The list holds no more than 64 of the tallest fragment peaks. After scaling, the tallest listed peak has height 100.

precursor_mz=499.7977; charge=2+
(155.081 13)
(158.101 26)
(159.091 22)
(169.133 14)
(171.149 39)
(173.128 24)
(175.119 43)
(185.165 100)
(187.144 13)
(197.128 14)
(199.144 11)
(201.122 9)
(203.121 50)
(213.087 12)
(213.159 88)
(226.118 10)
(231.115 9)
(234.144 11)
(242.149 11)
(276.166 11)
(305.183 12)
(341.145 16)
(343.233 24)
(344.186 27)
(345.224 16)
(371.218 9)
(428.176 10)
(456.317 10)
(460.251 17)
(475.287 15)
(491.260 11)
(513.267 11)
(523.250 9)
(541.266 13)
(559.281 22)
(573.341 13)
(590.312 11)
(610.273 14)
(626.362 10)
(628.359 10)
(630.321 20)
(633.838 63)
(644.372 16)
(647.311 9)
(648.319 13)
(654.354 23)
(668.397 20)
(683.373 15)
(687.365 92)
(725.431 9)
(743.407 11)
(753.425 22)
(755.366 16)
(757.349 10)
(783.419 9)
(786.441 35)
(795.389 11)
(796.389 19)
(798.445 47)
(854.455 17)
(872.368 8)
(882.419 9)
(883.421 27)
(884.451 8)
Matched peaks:
m/z 185.165: a2
m/z 213.159: b2
m/z 341.145: internal PDQ
m/z 344.186: y6^2
m/z 428.176: internal PDQS
m/z 475.287: y4
m/z 590.312: y5
m/z 687.365: y6
Best match: LVVPDQSLK
Probability correct: 99%
Error: +0.1 ppm | Bond coverage: 4 of 8 | Protein match: UvrABC system protein A (uvrA, Q5LRB1) | Location: 316-324 | Taxon: Ruegeria pomeroyi | Measured neutral mass: 997.581 Da | Order not fixed by the main ion series: L1-V2, Q6-K9
Apparently also in the isolation window: LTDPDLPVK (2+, m/z 499.28): y3 343.233, y4 456.317, y6 668.397, y7 783.419

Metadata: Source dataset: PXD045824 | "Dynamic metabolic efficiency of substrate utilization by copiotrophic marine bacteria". Species listed for the study: Alteromonas macleodii and Ruegeria pomeroyi DSS-3. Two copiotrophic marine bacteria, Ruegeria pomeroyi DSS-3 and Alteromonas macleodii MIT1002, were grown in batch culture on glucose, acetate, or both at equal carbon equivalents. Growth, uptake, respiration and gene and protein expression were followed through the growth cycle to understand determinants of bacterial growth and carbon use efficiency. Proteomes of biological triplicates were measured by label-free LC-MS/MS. Sample details: strain: DSS-3; material: cells; medium: acetate. Enzyme used for proteolysis: trypsin. Acquisition instrument: Orbitrap Fusion.